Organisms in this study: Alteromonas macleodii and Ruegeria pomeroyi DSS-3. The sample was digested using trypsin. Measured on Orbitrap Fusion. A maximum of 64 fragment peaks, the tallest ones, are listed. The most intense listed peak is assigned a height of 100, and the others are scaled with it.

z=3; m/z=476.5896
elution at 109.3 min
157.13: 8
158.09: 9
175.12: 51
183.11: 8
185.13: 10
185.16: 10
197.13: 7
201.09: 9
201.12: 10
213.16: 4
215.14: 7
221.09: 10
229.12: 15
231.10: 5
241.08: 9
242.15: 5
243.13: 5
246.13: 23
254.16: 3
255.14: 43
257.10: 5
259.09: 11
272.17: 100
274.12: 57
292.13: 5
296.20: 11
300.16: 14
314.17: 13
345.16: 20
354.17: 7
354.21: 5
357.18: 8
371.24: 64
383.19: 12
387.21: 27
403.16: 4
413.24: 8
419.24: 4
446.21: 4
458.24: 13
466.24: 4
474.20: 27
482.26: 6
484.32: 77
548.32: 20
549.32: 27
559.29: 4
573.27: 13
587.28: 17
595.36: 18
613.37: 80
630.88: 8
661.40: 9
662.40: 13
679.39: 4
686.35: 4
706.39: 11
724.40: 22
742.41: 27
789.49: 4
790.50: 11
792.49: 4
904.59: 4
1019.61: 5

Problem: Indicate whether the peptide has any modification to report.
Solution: Yes, it carries carbamidomethylation on C2.

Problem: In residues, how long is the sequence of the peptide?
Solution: 12 residues long.

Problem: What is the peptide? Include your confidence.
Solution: IC[+57.0215]IAEVEEIVPR
How sure: 99%
Not ruled out: -

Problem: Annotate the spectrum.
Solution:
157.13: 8 internal-IA-28
158.09: 9 y1-17
175.12: 51 y1
183.11: 8 ?
185.13: 10 internal-IA
185.16: 10 internal-IV-28
197.13: 7 internal-VP
201.09: 9 internal-AE
201.12: 10 internal-EV-28
213.16: 4 internal-IV
215.14: 7 internal-EI-28
221.09: 10 ?
229.12: 15 internal-EV
231.10: 5 internal-EE-28
241.08: 9 internal-EE-18
242.15: 5 ?
243.13: 5 internal-EI
246.13: 23 a2
254.16: 3 ?
255.14: 43 y2-17
257.10: 5 ?
259.09: 11 internal-EE
272.17: 100 y2
274.12: 57 b2
292.13: 5 ?
296.20: 11 ?
300.16: 14 internal-AEV
314.17: 13 internal-IAE
345.16: 20 internal-C[+57.0215]IA
354.17: 7 ?
354.21: 5 y3-17
357.18: 8 ?
371.24: 64 y3
383.19: 12 ?
387.21: 27 b3
403.16: 4 ?
413.24: 8 internal-IAEV
419.24: 4 ?
446.21: 4 ?
458.24: 13 b4
466.24: 4 ?
474.20: 27 internal-C[+57.0215]IAE
482.26: 6 ?
484.32: 77 y4
548.32: 20 ?
549.32: 27 ?
559.29: 4 a5
573.27: 13 ?
587.28: 17 b5
595.36: 18 y5-18
613.37: 80 y5
630.88: 8 ?
661.40: 9 ?
662.40: 13 ?
679.39: 4 ?
686.35: 4 b6
706.39: 11 ?
724.40: 22 y6-18
742.41: 27 y6
789.49: 4 ?
790.50: 11 ?
792.49: 4 ?
904.59: 4 ?
1019.61: 5 ?

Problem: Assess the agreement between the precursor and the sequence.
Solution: Calculation gives m/z 476.5903, hence an error of -1.4 ppm.